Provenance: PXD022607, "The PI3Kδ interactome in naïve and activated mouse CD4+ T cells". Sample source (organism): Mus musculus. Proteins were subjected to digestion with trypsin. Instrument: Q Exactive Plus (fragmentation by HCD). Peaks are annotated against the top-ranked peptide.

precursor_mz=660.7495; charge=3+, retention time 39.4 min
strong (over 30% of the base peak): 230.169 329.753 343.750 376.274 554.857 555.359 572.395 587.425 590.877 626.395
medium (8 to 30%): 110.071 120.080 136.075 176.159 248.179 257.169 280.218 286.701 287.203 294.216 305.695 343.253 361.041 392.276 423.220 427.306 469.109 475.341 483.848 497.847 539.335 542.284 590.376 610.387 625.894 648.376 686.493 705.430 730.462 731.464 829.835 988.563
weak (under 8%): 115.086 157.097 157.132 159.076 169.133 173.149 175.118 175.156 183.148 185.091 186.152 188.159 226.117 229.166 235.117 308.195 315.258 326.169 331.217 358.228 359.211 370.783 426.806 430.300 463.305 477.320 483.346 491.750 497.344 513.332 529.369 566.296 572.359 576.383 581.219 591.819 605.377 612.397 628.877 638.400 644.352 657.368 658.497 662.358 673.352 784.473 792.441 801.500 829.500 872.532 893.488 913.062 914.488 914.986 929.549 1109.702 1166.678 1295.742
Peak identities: 376.274 is y1 +K(tmt), 475.341 is y2 +V, 572.395 is y3 +P, 286.701 is y3^2, 730.462 is y5 +AS, 801.500 is y6 +A, 872.532 is y7 +A, 587.425 is b1 +(tmt)-K(tmt), 294.216 is b1^2, 686.493 is b2 +V, 343.750 is b2^2, 392.276 is b3^2 +P, 497.344 is b5^2 +PI, 554.857 is b6^2 +D, 590.376 is b7^2 +A, 625.894 is b8^2 +A, 784.473 is y6-17, 658.497 is a2, 308.195 is PPI internal, 326.169 is PID internal, 423.220 is PPID internal, 230.169 is cleaved tag, 555.359 is b6^2+i
Proposed peptide: (tmt)-K(tmt)VPPIDAAASPVK(tmt)
Match confidence: 0.99
Mods: a TMT 6/10/11-plex tag on the N-terminus, a TMT 6/10/11-plex tag on K1 and a TMT 6/10/11-plex tag on K13 | Chemical formula: C83[13C]12H161N18[15N]3O23 | Matched intensity: 48% | Cleavages seen: 10 of 12 | Order taken from the database: P4-I5, A9-S10